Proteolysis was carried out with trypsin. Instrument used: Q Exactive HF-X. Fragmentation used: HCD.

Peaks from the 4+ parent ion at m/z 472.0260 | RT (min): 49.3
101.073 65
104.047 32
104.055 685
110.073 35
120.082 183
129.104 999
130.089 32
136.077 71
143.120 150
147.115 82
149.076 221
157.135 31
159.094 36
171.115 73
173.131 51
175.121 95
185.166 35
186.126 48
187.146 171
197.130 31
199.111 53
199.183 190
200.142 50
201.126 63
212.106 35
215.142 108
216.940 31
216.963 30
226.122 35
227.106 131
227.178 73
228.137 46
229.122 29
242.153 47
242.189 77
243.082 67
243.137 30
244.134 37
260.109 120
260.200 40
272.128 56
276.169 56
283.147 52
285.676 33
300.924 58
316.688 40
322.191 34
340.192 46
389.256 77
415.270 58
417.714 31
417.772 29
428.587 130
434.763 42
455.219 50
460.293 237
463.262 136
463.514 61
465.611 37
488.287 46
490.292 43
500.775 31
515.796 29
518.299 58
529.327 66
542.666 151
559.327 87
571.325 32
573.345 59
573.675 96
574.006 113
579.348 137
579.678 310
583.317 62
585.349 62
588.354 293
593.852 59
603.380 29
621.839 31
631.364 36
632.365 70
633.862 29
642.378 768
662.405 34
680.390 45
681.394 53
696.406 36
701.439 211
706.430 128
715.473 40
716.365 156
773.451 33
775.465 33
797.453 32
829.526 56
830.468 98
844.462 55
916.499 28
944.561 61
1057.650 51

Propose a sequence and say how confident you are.
MQTLKPEIDKLQALTR
How sure: 99%

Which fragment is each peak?
imm Q 101.073 | imm M 104.055 | y1+ 175.121 | y3-H2O++ 186.126 | b2-NH3+ 243.082 | b2+ 260.109 | y2+ 276.169 | y5-H2O++ 285.676 | internal-PEI 340.192 | y3+ 389.256 | y7++ 415.270 | y11+++ 428.587 | internal-PEID 455.219 | y4+ 460.293 | y9++ 529.327 | y14+++ 542.666 | y5-NH3+ 571.325 | internal-PEIDK 583.317 | y15+++ 585.349 | y5+ 588.354 | y10++ 593.852 | y11-NH3++ 633.862 | y11++ 642.378 | internal-PEIDKL 696.406 | y6+ 701.439 | y12++ 706.430 | y7+ 829.526 | y8+ 944.561 | y9+ 1057.650

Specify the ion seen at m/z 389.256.
m/z 389.256, ion y3+, the last 3 residues (LTR), charge 1+.

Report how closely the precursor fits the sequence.
The calculated value is m/z 472.0198, and the resulting error is +13.0 ppm.